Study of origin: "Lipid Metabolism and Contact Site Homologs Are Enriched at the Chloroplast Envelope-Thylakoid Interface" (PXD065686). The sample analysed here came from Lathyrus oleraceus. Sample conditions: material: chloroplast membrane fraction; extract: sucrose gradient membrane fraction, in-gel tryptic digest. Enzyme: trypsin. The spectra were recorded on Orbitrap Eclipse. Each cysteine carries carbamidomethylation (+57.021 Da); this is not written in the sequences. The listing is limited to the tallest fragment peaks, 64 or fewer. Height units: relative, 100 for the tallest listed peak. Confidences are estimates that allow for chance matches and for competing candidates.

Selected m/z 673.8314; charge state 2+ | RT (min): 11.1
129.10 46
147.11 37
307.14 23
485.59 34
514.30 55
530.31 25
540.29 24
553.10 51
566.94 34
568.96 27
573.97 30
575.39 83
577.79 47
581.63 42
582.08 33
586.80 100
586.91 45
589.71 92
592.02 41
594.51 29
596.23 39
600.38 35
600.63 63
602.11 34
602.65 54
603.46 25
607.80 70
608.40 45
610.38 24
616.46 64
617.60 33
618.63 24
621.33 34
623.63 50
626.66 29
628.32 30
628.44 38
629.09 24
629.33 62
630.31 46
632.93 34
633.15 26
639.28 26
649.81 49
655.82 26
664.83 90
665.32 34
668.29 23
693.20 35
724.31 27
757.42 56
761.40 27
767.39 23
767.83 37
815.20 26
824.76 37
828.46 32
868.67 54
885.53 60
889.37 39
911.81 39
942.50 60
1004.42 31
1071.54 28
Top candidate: SSTENAKN[Deamidated]GGGPVK [99%]
Mods: deamidation on N8
Calculated monoisotopic mass: 1345.6474 Da
Mass error: +0.6 ppm
Explained intensity: 27%
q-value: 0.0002
Organism: Pisum sativum
Precursor neutral mass: 1345.648 Da
Order not shown by the fragments: P12-V13
Peak assignments: 129.10 y1-H2O, 147.11 y1, 514.30 y6, 577.79 y12-H2O++, 586.80 y12++, 629.33 y7, 630.31 y13++, 664.83 precursor-H2O++, 665.32 precursor-NH3++, 757.42 y8, 828.46 y9, 942.50 y10, 1004.42 b11, 1071.54 y11